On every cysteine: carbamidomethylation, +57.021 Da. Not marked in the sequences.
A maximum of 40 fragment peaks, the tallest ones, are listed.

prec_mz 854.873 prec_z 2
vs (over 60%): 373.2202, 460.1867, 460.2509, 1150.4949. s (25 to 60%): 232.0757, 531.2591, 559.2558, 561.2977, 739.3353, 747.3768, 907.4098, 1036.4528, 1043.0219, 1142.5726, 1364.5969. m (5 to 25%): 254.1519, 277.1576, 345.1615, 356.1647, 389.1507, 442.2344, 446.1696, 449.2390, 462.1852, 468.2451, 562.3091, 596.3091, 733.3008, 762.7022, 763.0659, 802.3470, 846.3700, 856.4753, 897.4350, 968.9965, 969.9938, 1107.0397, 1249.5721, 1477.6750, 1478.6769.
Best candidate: ACIDVNECWTSPTR - 99%
Mods: only the fixed ones
Monoisotopic mass: 1707.7345 Da
Share of listed intensity explained: 73%
Cleavages seen: 10 of 13
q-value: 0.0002
Protein's organism: Ovis aries
Neutral mass: 1707.731 Da
Order taken from the database: A1-C2, P12-R14
Peaks accounted for: 373.22 y3; 460.25 y4; 561.30 y5; 747.38 y6; 907.41 y7; 1036.45 y8; 1150.49 y9; 1249.57 y10; 1364.60 y11; 1477.68 y12; 739.34 y12^2+; 232.08 b2; 345.16 b3; 460.19 b4; 559.26 b5; 802.35 b7; 531.26 a5; 846.37 parent-17^2+; 389.15 int CID; 1478.68 y12 13C

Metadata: The material is from Ovis aries. The sample was digested using trypsin. For these measurements the instrument was timsTOF Pro.